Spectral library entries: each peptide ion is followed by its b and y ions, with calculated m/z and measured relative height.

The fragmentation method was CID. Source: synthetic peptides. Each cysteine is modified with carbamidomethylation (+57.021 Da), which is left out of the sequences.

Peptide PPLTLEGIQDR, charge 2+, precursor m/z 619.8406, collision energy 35
175.119 3 "y(1)"
290.146 3 "y(2)"
294.659 5 "y(5)++"
308.197 13 "b(3)"
409.245 10 "b(4)"
418.204 15 "y(3)"
522.329 13 "b(5)"
531.289 13 "y(4)"
571.314 77 "y(10)++"
588.310 100 "y(5)"
651.371 23 "b(6)"
708.393 5 "b(7)"
717.353 67 "y(6)"
821.477 13 "b(8)"
830.437 49 "y(7)"
931.484 82 "y(8)"
949.535 8 "b(9)"
1044.568 28 "y(9)"
1064.562 33 "b(10)"
1141.621 36 "y(10)"

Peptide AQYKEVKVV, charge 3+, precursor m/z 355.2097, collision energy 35
118.086 2 "y(1)"
200.103 18 "b(2)"
217.155 2 "y(2)"
246.134 4 "b(4)++"
287.184 2 "y(5)++"
310.656 7 "b(5)++"
345.250 8 "y(3)"
363.166 2 "b(3)"
424.237 7 "b(7)++"
432.763 100 "y(7)++"
444.318 6 "y(4)"
473.771 8 "b(8)++"
496.792 13 "y(8)++"
573.361 7 "y(5)"

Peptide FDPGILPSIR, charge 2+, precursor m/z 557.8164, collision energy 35
263.103 2 "b(2)"
426.769 100 "y(8)++"
472.288 9 "y(4)"
530.261 14 "b(5)"
585.372 17 "y(5)"
643.345 7 "b(6)"
755.477 1 "y(7)"
852.530 6 "y(8)"

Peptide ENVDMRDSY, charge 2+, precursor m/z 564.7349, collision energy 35
182.081 44 "y(1)"
244.093 15 "b(2)"
269.113 16 "y(2)"
270.624 3 "y(4)++"
343.161 11 "b(3)"
384.140 15 "y(3)"
393.658 3 "y(6)++"
430.682 3 "b(7)++"
443.192 24 "y(7)++"
458.188 11 "b(4)"
474.198 72 "b(8)++"
500.214 8 "y(8)++"
540.241 88 "y(4)"
589.229 5 "b(5)"
671.282 51 "y(5)"
745.330 5 "b(6)"
786.309 100 "y(6)"
860.357 8 "b(7)"
885.377 20 "y(7)"
947.389 20 "b(8)"

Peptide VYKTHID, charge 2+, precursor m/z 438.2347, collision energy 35
247.129 13 "y(2)"
263.139 31 "b(2)"
307.169 7 "y(5)++"
315.174 4 "b(5)++"
371.716 51 "b(6)++"
384.188 10 "y(3)"
388.701 25 "y(6)++"
391.234 2 "b(3)"
485.235 21 "y(4)"
492.282 2 "b(4)"
613.330 100 "y(5)"
629.341 34 "b(5)"
742.425 1 "b(6)"
776.394 22 "y(6)"

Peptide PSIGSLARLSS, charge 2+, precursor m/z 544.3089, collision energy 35
185.092 17 "b(2)"
193.082 4 "y(2)"
298.176 10 "b(3)"
306.166 2 "y(3)"
355.198 8 "b(4)"
391.730 21 "b(8)++"
442.230 6 "b(5)"
448.272 27 "b(9)++"
452.267 6 "y(9)++"
462.267 19 "y(4)"
491.788 65 "b(10)++"
533.304 42 "y(5)"
555.314 4 "b(6)"
626.351 6 "b(7)"
646.388 25 "y(6)"
733.420 31 "y(7)"
782.452 12 "b(8)"
790.442 100 "y(8)"
895.536 12 "b(9)"
903.526 50 "y(9)"
982.568 2 "b(10)"
990.558 17 "y(10)"

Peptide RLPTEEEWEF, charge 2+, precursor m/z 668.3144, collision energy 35
270.192 4 "b(2)"
295.129 4 "y(2)"
299.171 2 "b(5)++"
428.214 2 "b(7)++"
468.293 3 "b(4)"
481.208 5 "y(3)"
521.254 16 "b(8)++"
585.775 100 "b(9)++"
597.336 5 "b(5)"
610.251 4 "y(4)"
726.378 5 "b(6)"
739.293 2 "y(5)"
855.421 13 "b(7)"
868.336 1 "y(6)"
1041.500 18 "b(8)"
1066.436 4 "y(8)"
1170.543 12 "b(9)"